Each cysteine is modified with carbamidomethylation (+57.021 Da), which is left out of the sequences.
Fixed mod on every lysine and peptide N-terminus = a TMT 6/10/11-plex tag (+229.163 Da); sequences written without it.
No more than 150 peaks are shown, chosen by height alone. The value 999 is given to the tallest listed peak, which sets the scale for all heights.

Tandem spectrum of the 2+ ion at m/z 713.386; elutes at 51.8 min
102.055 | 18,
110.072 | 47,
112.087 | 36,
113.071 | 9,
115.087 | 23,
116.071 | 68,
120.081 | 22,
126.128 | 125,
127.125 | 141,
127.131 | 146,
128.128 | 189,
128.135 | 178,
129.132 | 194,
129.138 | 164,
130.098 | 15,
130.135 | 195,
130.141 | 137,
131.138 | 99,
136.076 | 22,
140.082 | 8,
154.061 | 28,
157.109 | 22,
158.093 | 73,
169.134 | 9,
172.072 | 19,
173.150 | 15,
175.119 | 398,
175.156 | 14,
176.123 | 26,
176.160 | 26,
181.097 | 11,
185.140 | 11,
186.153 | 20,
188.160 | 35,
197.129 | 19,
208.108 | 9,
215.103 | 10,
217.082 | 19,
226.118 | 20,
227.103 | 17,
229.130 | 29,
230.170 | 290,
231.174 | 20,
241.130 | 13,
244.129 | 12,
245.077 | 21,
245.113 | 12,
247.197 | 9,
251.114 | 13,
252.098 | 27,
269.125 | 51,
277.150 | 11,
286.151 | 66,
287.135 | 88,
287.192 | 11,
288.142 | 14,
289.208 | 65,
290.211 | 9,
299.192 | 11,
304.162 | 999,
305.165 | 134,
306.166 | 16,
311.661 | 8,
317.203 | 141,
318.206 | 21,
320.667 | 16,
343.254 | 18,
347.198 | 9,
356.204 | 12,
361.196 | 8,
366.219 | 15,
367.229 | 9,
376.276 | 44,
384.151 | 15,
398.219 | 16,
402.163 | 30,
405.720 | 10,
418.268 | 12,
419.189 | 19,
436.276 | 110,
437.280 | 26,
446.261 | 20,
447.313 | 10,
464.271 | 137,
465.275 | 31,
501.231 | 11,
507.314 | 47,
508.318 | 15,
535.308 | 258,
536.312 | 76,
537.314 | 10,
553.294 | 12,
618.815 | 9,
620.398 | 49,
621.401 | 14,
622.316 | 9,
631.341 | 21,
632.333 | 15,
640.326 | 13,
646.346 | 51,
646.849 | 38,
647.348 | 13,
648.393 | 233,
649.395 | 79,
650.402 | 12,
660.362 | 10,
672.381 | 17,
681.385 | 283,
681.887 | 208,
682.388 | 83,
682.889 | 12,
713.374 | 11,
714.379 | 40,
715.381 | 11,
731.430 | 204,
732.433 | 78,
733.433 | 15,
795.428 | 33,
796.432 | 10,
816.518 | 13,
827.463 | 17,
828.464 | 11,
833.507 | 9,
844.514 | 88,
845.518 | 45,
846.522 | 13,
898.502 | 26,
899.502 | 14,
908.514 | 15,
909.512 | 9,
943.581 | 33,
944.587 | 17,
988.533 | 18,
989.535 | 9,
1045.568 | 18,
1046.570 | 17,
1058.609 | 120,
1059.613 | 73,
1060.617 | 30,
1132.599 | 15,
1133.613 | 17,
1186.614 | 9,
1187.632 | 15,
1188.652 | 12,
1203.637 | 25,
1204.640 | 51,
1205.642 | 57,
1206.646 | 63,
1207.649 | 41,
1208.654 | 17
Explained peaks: imm(E) 102.055, imm(R-NH3) 112.087, imm(F) 120.081, reporter ion 126.128, reporter ion 127.125, reporter ion 127.131, reporter ion 128.128, reporter ion 128.135, reporter ion 129.132, reporter ion 129.138, reporter ion 130.135, reporter ion 130.141, reporter ion 131.138, y1-H2O 157.109, y1-NH3 158.093, y1 175.119, y1 isotope 176.123, int(VD) 215.103, int(DE-CO) 217.082, intact tag 230.170, intact tag isotope 231.174, int(DE) 245.077, y2-H2O 286.151, y2-NH3 287.135, a1 289.208, a1 isotope 290.211, y2 304.162, y2 isotope 305.165, y2 2nd isotope 306.166, b1 317.203, b1 isotope 318.206, y3-NH3 402.163, y3 419.189, a2 436.276, a2 isotope 437.280, b2-H2O 446.261, b2 464.271, b2 isotope 465.275, y4-NH3 501.231, a3 507.314, a3 isotope 508.318, b3 535.308, b3 isotope 536.312, b3 2nd isotope 537.314, a4 620.398, a4 isotope 621.401, y5 631.341, b4 648.393, b4 isotope 649.395, b4 2nd isotope 650.402, prec-CH4SO 2+ 681.385, prec-CH4SO 2+ isotope 681.887, prec-CH4SO 2+ 2nd isotope 682.388, prec-CH4SO 2+ 3rd isotope 682.889, y6-CH4SO 714.379, y6-CH4SO isotope 715.381, b5-CH4SO 731.430, b5-CH4SO isotope 732.433, b5-CH4SO 2nd isotope 733.433, b5 795.428, b5 isotope 796.432, y7-CH4SO 827.463, y7-CH4SO isotope 828.464, b6-CH4SO 844.514, b6-CH4SO isotope 845.518, b6-CH4SO 2nd isotope 846.522, y8-CH4SO 898.502, y8-CH4SO isotope 899.502, b6 908.514, b6 isotope 909.512, b7-CH4SO 943.581, b7-CH4SO isotope 944.587, y9-CH4SO 1045.568, y9-CH4SO isotope 1046.570, b8-CH4SO 1058.609, b8-CH4SO isotope 1059.613, b8-CH4SO 2nd isotope 1060.617
Ranking: {"SFALM[Oxidation]LVDER": 0.99}
PTMs: oxidation on M5
Backbone bonds with an ion: 9 of 9
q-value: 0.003
Protein: Filamin-A-interacting protein 1 (Filip1, Q9CS72)
Position in protein: 245-254
Measured neutral mass: 1424.757 Da

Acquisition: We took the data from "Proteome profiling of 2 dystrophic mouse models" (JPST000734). Sampled organism(s): Mus musculus. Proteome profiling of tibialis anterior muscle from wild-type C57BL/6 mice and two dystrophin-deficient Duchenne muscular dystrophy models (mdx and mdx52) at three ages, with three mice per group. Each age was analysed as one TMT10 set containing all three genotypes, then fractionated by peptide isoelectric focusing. Recorded for this sample: strain: C57BL/6 background; material: tibialis anterior muscle; health: mixed: healthy and Duchenne muscular dystrophy models; time: 16 weeks of age; multiplexed genotypes: wild type, mdx, mdx52 (3 mice each); fraction: IEF fraction 46. Digestion enzyme: trypsin. How were the spectra acquired? On Q Exactive, using HCD.